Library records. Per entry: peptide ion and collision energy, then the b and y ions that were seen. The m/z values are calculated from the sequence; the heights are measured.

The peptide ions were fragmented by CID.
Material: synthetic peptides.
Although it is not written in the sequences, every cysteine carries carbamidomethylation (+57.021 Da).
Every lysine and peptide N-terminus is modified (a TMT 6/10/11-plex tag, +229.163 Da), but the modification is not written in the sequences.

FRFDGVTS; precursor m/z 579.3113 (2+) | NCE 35
207.098;1.0 = y2|398.221;100.0 = b4++|426.732;4.0 = b5++|476.266;7.0 = b6++|
526.790;12.0 = b7++|533.340;1.0 = b2|795.435;2.0 = b4|951.525;3.0 = b6

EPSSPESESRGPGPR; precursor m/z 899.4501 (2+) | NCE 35
359.213;15.0 = b1|426.246;4.0 = y4|483.267;10.0 = y5|543.298;2.0 = b3|
584.789;2.0 = y11++|628.305;2.0 = y12++|630.330;6.0 = b4|658.320;3.0 = b10++|
686.831;1.0 = b11++|720.347;100.0 = y14++|726.401;15.0 = y7|727.382;5.0 = b5|
763.868;1.0 = b13++|812.394;9.0 = b14++|855.443;3.0 = y8|856.425;15.0 = b6|
942.475;10.0 = y9|943.457;5.0 = b7|1072.500;13.0 = b8|1159.532;1.0 = b9|
1168.571;4.0 = y11|1255.603;2.0 = y12|1315.633;4.0 = b10|1372.654;2.0 = b11|
1439.687;6.0 = y14|1623.781;2.0 = b14

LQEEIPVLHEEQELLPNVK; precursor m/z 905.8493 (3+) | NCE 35
376.276;5.0 = y1|475.344;2.0 = y2|589.387;2.0 = y3|600.355;2.0 = b3|
686.440;100.0 = y4|729.398;5.0 = b4|773.919;12.0 = b11++|782.930;6.0 = y11++|
799.524;19.0 = y5|842.482;14.0 = b5|889.006;3.0 = y13++|912.608;7.0 = y6|
937.533;2.0 = y14++|959.012;47.0 = b14++|994.075;2.0 = y15++|1015.554;63.0 = b15++|
1038.603;7.0 = b7|1041.651;5.0 = y7|1121.102;2.0 = b17++|1151.687;12.0 = b8|
1169.709;4.0 = y8|1170.636;9.0 = b18++|1288.746;3.0 = b9|1298.752;3.0 = y9|
1427.794;2.0 = y10

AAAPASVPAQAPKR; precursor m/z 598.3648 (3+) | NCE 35
301.207;13.0 = b1|315.218;2.0 = y3++|350.737;3.0 = y4++|372.244;16.0 = b2|
414.766;6.0 = y5++|443.282;50.0 = b3|450.285;2.0 = y6++|498.811;82.0 = y7++|
540.334;5.0 = b4|548.345;4.0 = y8++|591.861;8.0 = y9++|611.371;7.0 = b5|
629.430;12.0 = y3|675.906;100.0 = y11++|698.403;27.0 = b6|700.467;6.0 = y4|
711.425;25.0 = y12++|746.943;29.0 = y13++|797.472;30.0 = b7|809.988;15.0 = b13++|
828.525;5.0 = y5|899.562;4.0 = y6|996.615;31.0 = y7|1164.657;1.0 = b11|
1182.716;2.0 = y9|1350.806;4.0 = y11